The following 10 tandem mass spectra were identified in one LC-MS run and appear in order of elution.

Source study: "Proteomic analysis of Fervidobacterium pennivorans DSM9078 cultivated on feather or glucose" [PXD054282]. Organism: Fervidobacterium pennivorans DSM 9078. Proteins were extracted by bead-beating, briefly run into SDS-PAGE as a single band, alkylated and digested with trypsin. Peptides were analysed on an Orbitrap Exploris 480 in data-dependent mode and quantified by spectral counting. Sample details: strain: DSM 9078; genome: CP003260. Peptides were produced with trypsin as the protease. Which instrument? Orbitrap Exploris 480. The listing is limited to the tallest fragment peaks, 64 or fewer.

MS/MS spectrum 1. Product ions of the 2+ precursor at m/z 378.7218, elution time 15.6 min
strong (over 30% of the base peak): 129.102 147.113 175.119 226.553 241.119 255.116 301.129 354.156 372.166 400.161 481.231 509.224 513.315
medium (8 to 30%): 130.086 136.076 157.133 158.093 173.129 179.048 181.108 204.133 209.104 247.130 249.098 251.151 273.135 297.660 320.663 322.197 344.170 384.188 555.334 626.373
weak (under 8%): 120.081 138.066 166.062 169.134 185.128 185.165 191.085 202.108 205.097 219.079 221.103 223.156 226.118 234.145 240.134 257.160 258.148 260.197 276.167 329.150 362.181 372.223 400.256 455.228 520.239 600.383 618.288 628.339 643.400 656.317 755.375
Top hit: KDPLAGR
Posterior probability: 0.90
Error: +0.1 ppm
Intensity explained: 10%
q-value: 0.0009
Source protein: Dehydrogenase (Ferpe_0972, H9UC39)
Protein's organism: Fervidobacterium pennivorans
Annotated peaks: y1+ = 175.12 | y5+ = 513.32 | y5++ = 257.16 | y6+ = 628.34 | y1-NH3+ = 158.09 | b2-H2O+ = 226.12

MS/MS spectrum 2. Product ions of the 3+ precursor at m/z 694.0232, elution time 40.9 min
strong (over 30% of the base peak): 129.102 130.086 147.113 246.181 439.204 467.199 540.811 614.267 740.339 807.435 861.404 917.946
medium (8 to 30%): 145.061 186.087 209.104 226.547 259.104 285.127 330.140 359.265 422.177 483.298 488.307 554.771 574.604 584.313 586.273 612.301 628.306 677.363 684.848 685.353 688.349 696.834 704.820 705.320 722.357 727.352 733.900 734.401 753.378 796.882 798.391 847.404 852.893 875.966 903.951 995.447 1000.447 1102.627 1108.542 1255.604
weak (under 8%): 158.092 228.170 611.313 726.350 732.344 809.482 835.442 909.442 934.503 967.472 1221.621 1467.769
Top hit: SGNAHFLASDDRHAIELVK
Posterior probability: 0.99
Error: -1.0 ppm
Intensity explained: 78%
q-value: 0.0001
Source protein: Acetyl-CoA carboxylase, carboxyltransferase component (Subunits alpha and beta) (Ferpe_1626, H9UDU2)
Protein's organism: Fervidobacterium pennivorans
Annotated peaks: y1+ = 147.11 | y2+ = 246.18 | y3+ = 359.27 | y4+ = 488.31 | y7+ = 809.48 | y8++ = 483.30 | y9++ = 540.81 | y12++ = 677.36 | y13++ = 733.90 | y14++ = 807.44 | y15++ = 875.97 | b2+ = 145.06 | b3+ = 259.10 | b4+ = 330.14 | b5+ = 467.20 | b6+ = 614.27 | b7+ = 727.35 | b8+ = 798.39 | b10+ = 1000.45 | b13++ = 704.82 | b14++ = 740.34 | b15++ = 796.88 | b16++ = 861.40 | b17++ = 917.95 | b18++ = 967.47 | y1-H2O+ = 129.10 | y1-NH3+ = 130.09 | y2-H2O+ = 228.17 | b16-NH3++ = 852.89 | a5+ = 439.20 | a6+ = 586.27 | precursor-NH3+++ = 688.35 | int. NA-CO = 158.09 | int. NA = 186.09 | int. AH = 209.10 | b13++ 13C = 705.32 | y13++ 13C = 734.40

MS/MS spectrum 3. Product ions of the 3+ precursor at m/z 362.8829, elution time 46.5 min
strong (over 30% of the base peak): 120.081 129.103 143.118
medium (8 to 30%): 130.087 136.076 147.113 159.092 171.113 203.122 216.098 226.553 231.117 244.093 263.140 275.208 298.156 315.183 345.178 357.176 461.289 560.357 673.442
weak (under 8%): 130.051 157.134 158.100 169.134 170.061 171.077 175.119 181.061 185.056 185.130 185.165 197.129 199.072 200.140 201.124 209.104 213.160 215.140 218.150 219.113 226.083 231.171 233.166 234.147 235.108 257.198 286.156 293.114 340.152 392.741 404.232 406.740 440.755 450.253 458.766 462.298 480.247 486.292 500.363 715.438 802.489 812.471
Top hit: GLNELVWKK
Posterior probability: 0.99
Error: +3.3 ppm
Intensity explained: 59%
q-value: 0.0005
Source protein: M18 family aminopeptidase (Ferpe_0782, H9UBK6)
Protein's organism: Fervidobacterium pennivorans
Annotated peaks: y1+ = 147.11 | y2+ = 275.21 | y3+ = 461.29 | y4+ = 560.36 | y5+ = 673.44 | y6+ = 802.49 | y7++ = 458.77 | b2+ = 171.11 | y1-H2O+ = 129.10 | y1-NH3+ = 130.09 | y2-H2O+ = 257.20 | y6-H2O++ = 392.74 | y7-NH3++ = 450.25 | a2+ = 143.12 | int. LV-CO = 185.17 | int. LV = 213.16 | int. NE-CO = 216.10 | int. NE-H2O = 226.08 | int. NE = 244.09 | int. VW = 286.16 | int. WK = 315.18 | int. LNE = 357.18 | immonium W = 159.09

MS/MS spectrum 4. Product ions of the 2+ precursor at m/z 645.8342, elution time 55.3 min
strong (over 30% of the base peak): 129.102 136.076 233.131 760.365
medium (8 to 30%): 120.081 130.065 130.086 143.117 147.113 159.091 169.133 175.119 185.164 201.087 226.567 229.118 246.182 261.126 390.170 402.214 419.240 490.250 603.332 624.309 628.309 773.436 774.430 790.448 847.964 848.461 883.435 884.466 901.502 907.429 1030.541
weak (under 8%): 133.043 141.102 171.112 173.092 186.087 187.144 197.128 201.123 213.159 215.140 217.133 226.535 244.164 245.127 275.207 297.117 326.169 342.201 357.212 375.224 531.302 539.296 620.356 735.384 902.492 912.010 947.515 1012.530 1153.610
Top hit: M(+15.99)IEQGLIDEVK
Posterior probability: 0.99
Error: +0.1 ppm
Intensity explained: 42%
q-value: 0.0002
Source protein: tRNA dimethylallyltransferase (miaA, H9UBJ9)
Protein's organism: Fervidobacterium pennivorans
Annotated peaks: y1+ = 147.11 | y2+ = 246.18 | y3+ = 375.22 | y4+ = 490.25 | y5+ = 603.33 | y7+ = 773.44 | y8+ = 901.50 | y9+ = 1030.54 | b2+ = 261.13 | b3+ = 390.17 | y1-H2O+ = 129.10 | y1-NH3+ = 130.09 | y3-H2O+ = 357.21 | y8-NH3+ = 884.47 | y9-H2O+ = 1012.53 | b2-CH4SO+ = 197.13 | b3-CH4SO+ = 326.17 | a2+ = 233.13 | int. LID = 342.20

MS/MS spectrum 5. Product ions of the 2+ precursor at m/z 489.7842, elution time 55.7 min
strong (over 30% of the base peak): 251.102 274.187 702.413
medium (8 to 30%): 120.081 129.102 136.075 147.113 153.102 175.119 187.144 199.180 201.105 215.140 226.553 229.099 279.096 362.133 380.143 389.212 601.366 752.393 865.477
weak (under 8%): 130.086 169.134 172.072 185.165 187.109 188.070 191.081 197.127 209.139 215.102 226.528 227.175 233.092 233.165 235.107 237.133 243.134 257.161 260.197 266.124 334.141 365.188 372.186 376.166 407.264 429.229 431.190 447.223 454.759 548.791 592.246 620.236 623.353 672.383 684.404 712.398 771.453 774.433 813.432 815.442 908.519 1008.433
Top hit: ILEYLATR
Posterior probability: 0.90
Error: -0.7 ppm
Intensity explained: 13%
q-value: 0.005
Source protein: Lon protease (lon, H9UA14)
Protein's organism: Fervidobacterium pennivorans
Annotated peaks: y1+ = 175.12 | y5+ = 623.35 | y6+ = 752.39 | y7+ = 865.48 | b2+ = 227.18 | a2+ = 199.18 | immonium Y = 136.08
Likely also present: DYTIVDVR (2+), giving y2+ = 274.19 | b2+ = 279.10 | b3+ = 380.14 | y3+ = 389.21 | y5+ = 601.37 | y6+ = 702.41

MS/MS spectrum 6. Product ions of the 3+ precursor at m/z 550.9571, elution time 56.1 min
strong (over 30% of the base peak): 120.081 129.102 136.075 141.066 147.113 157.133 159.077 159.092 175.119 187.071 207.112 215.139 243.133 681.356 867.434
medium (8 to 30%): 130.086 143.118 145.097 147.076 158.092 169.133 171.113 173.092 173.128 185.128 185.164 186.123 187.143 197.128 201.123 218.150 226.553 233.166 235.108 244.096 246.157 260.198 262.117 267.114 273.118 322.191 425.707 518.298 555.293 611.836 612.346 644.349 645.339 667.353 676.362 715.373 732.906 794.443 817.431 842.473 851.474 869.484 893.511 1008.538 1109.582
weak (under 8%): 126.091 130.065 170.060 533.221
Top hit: GELEITDVNKEYLK
Posterior probability: 0.99
Error: -1.1 ppm
Intensity explained: 31%
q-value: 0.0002
Source protein: Glucose-1-phosphate thymidylyltransferase (Ferpe_0115, H9U9T2)
Protein's organism: Fervidobacterium pennivorans
Annotated peaks: y1+ = 147.11 | y2+ = 260.20 | y6+ = 794.44 | y7+ = 893.51 | y8+ = 1008.54 | y9+ = 1109.58 | y9++ = 555.29 | y10++ = 611.84 | y11++ = 676.36 | y12++ = 732.91 | b2+ = 187.07 | y1-H2O+ = 129.10 | y1-NH3+ = 130.09 | y11-H2O++ = 667.35 | a2+ = 159.08 | immonium Y = 136.08

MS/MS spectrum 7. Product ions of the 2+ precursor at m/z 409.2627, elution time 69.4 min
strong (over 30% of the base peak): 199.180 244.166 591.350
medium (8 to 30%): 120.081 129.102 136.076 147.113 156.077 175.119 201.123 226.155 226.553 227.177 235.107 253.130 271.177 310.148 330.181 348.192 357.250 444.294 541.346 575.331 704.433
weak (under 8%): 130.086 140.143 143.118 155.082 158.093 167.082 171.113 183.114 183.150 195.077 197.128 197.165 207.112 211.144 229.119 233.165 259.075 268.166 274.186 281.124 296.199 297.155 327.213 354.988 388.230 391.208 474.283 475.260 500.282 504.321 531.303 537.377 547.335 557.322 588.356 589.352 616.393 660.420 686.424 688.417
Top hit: LLSFLPK
Posterior probability: 0.99
Error: -0.1 ppm
Intensity explained: 64%
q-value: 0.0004
Source protein: Magnesium transporter MgtE (Ferpe_0047, H9U9L6)
Protein's organism: Fervidobacterium pennivorans
Annotated peaks: y1+ = 147.11 | y2+ = 244.17 | y3+ = 357.25 | y4+ = 504.32 | y5+ = 591.35 | y6+ = 704.43 | b2+ = 227.18 | y1-H2O+ = 129.10 | y1-NH3+ = 130.09 | y2-H2O+ = 226.16 | y6-H2O+ = 686.42 | b3-H2O+ = 296.20 | a2+ = 199.18 | int. LS-H2O = 183.11 | int. LP-CO = 183.15 | int. LS = 201.12 | int. SF-CO = 207.11 | int. LP = 211.14 | int. SF = 235.11 | int. LSF-H2O = 330.18 | int. LSF = 348.19 | immonium F = 120.08
Likely also present: RLGFTLPGIVR (3+), giving y1+ = 175.12 | y2+ = 274.19 | b3+ = 327.21 | y4+ = 444.29 | b4+ = 474.28 | y5+ = 541.35 | b5+ = 575.33 | b6+ = 688.42

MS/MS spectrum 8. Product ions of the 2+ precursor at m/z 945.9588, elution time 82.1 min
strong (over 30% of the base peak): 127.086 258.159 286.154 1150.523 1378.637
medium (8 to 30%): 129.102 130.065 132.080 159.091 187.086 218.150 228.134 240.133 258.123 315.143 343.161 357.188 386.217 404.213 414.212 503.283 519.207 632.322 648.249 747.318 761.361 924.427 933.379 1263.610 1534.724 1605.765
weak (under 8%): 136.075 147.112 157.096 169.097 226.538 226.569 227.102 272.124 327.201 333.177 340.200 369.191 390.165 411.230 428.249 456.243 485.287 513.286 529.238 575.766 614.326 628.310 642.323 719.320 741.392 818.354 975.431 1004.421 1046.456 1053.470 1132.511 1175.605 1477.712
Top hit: VWAGVDLPEYEEVADAK
Posterior probability: 0.99
Error: -0.9 ppm
Intensity explained: 73%
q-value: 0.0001
Source protein: Iron-only hydrogenase maturation protein HydF (Ferpe_0282, H9UA80)
Protein's organism: Fervidobacterium pennivorans
Annotated peaks: y1+ = 147.11 | y2+ = 218.15 | y3+ = 333.18 | y4+ = 404.21 | y5+ = 503.28 | y6+ = 632.32 | y7+ = 761.36 | y8+ = 924.43 | y9+ = 1053.47 | y10+ = 1150.52 | y10++ = 575.77 | y11+ = 1263.61 | y12+ = 1378.64 | y13+ = 1477.71 | y14+ = 1534.72 | y15+ = 1605.77 | b2+ = 286.15 | b3+ = 357.19 | b4+ = 414.21 | b5+ = 513.29 | b6+ = 628.31 | b7+ = 741.39 | y1-H2O+ = 129.10 | y10-H2O+ = 1132.51 | a2+ = 258.16 | a4+ = 386.22 | a5+ = 485.29 | int. GV = 157.10 | int. PE = 227.10 | int. AGV = 228.13 | int. WA = 258.12 | int. GVD = 272.12 | int. WAG = 315.14 | int. AGVD = 343.16 | int. PEY = 390.17 | int. PEYE = 519.21 | int. PEYEE = 648.25 | int. PEYEEV = 747.32 | immonium Y = 136.08 | immonium W = 159.09

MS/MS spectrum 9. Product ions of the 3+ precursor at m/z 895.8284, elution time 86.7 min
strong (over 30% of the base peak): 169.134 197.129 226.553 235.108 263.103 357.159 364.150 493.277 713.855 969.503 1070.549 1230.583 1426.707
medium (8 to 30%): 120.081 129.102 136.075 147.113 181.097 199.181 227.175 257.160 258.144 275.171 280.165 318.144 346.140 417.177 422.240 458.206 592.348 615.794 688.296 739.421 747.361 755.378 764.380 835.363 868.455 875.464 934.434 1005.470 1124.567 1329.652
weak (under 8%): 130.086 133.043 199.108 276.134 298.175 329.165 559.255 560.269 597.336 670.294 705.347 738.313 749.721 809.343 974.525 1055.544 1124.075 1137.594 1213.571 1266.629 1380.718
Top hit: ILLVHGSPVNYLLEYVKPSTSAER
Posterior probability: 0.90
Error: +3.6 ppm
Intensity explained: 8%
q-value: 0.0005
Source protein: Phosphoesterase (Ferpe_0263, H9UA66)
Protein's organism: Fervidobacterium pennivorans
Annotated peaks: y7+ = 747.36 | y8+ = 875.46 | y9+ = 974.53 | y10+ = 1137.59 | y11+ = 1266.63 | y19++ = 1055.54 | y20++ = 1124.08 | b2+ = 227.18 | b11++ = 597.34 | a2+ = 199.18 | immonium Y = 136.08 | y20++ 13C = 1124.57

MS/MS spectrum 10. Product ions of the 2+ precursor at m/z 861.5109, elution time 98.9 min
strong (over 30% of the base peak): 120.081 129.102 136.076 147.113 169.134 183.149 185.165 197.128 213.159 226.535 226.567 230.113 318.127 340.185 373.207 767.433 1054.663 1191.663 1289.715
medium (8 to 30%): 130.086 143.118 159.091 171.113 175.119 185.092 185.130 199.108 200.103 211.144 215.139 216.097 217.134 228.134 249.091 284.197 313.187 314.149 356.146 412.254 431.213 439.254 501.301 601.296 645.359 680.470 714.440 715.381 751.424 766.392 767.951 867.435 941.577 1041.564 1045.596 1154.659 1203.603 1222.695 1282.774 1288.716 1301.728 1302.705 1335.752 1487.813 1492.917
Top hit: TQPIEVLNLALNVGIK
Posterior probability: 0.90
Error: -0.9 ppm
Intensity explained: 19%
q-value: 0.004
Source protein: Pyridoxal phosphate homeostasis protein (Ferpe_0394, H9UAJ1)
Protein's organism: Fervidobacterium pennivorans
Annotated peaks: y1+ = 147.11 | y9+ = 941.58 | y10+ = 1054.66 | y12+ = 1282.77 | y14+ = 1492.92 | b2+ = 230.11 | y1-H2O+ = 129.10 | y1-NH3+ = 130.09 | b12-H2O+ = 1288.72 | b12-NH3+ = 1289.72